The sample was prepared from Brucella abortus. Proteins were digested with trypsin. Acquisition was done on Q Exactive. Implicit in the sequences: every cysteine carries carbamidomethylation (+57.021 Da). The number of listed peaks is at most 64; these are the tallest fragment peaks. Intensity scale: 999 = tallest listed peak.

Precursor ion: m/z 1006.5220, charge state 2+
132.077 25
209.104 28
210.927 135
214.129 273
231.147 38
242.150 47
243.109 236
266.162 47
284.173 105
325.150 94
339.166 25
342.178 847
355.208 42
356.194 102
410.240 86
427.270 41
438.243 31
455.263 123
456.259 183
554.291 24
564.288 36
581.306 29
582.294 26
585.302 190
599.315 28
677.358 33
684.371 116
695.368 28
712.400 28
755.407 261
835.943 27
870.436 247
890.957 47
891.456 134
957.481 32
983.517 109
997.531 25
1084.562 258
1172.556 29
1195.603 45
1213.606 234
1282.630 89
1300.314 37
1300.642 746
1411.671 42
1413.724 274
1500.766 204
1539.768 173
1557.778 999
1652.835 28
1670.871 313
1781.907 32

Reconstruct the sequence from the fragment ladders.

A neutral mass of 2011.029 Da follows from the precursor at m/z 1006.5220 with charge 2+.

y series, read from the C-terminus, beginning at water plus a proton (19.018):
y2 284.173: +265.155 = a gap that may be H + K (this step gives no order)
y3 355.208: +71.035 = A
y4 456.259: +101.051 = T
y5 585.302: +129.043 = E
y6 684.371: +99.069 = V
y7 755.407: +71.036 = A
y8 870.436: +115.029 = D
y9 983.517: +113.081 = L/I
y10 1084.562: +101.045 = T
y11 1213.606: +129.044 = E
y12 1300.642: +87.036 = S
y13 1413.724: +113.082 = L/I
y14 1500.766: +87.042 = S
y15 1557.778: +57.012 = G
y16 1670.871: +113.093 = L/I
From the last y ion up to MH+: 341.17 = an open gap

Series: b; read from: N-terminus; start: a proton (1.007):
b? 342.178: +341.171 = an open gap
b? 455.263: +113.085 = L/I
b? 599.315: +144.052 = a gap that may be G + S (this step gives no order)
b? 712.400: +113.085 = L/I

So far the sequence reads [341.171 Da]LGSLSETLDAVETA[265.155 Da], with masses in place of the unread parts. Leu and Ile weigh the same, so both are written L.

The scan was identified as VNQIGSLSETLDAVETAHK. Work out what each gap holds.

VNQ weighs 341.170, for the gap of 341.171.
HK weighs 265.154, for the gap of 265.155.
Total: 2011.022 Da calculated, 2011.029 Da from the precursor.

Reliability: near certain
Fragment matches: int AH (209.10), int QI (242.15), int NQ (243.11), y2-H2O (266.16), y2 (284.17), b3-NH3 (325.15), b3 (342.18), y3 (355.21), int NQI (356.19), a4 (427.27), b4 (455.26), y4 (456.26), b6-H2O (581.31), b6-NH3 (582.29), y5 (585.30), b6 (599.32), y6 (684.37), b7-NH3 (695.37), b7 (712.40), y7 (755.41), y16++ (835.94), y8 (870.44), y17-H2O++ (890.96), y17-NH3++ (891.46), y9 (983.52), y10 (1084.56), y11-H2O (1195.60), y11 (1213.61), y12-H2O (1282.63), y12 (1300.64), y13 (1413.72), y14 (1500.77), b15-NH3 (1539.77), y15 (1557.78), y16-H2O (1652.84), y16 (1670.87), y17-NH3 (1781.91)